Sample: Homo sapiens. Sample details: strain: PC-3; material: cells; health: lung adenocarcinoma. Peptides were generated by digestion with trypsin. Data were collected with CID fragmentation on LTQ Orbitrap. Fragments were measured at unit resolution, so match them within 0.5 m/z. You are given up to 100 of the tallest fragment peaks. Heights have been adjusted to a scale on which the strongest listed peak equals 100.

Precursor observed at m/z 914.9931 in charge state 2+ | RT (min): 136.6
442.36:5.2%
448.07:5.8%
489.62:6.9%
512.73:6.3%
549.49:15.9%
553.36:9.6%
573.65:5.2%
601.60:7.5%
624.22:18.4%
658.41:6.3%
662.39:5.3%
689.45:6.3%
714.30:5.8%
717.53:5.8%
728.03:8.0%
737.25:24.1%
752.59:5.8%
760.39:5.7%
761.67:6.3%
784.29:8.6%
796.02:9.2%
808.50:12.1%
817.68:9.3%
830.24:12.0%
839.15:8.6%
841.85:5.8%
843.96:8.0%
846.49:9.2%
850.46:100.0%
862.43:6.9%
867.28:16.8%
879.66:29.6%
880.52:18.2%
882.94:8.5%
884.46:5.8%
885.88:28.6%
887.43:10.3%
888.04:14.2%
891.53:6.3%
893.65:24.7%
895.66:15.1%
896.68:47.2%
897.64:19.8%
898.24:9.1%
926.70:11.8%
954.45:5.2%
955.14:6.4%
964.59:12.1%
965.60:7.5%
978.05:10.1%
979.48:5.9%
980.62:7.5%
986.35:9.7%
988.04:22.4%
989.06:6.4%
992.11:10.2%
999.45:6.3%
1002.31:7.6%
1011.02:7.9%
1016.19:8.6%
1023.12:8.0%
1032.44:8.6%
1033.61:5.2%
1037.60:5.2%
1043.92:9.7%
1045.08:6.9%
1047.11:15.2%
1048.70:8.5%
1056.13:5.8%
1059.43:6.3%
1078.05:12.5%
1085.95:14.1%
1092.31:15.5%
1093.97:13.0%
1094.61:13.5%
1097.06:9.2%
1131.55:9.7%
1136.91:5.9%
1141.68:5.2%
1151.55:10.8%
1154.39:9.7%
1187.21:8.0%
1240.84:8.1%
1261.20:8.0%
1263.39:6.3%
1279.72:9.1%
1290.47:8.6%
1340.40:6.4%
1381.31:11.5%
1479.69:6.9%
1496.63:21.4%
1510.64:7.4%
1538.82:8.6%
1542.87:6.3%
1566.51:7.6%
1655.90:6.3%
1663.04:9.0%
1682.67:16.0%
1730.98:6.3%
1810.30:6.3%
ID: (carb)-ILGILALIDEGETDWK
Estimated confidence: fairly confident
Also possible: none found
Modified residues: carbamylation on the N-terminus; Calculated monoisotopic mass: 1827.9618 Da; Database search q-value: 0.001; From protein: Inorganic pyrophosphatase 2, mitochondrial (PPA2, Q9H2U2); Protein positions: 188-203; Taxon: Homo sapiens; Precursor neutral mass: 1827.972 Da; Order not fixed by the main ion series: I1-L5, D9-E10, E12-T13
Assignments:
| m/z | ion |
|---|---|
| 448.07 | y3 |
| 1092.31 | y9 |
| 553.36 | b5 |
| 624.22 | b6 |
| 737.25 | b7 |
| 850.46 | b8 |
| 1094.61 | b10 |
| 1151.55 | b11 |
| 1496.63 | b14 |
| 1682.67 | b15 |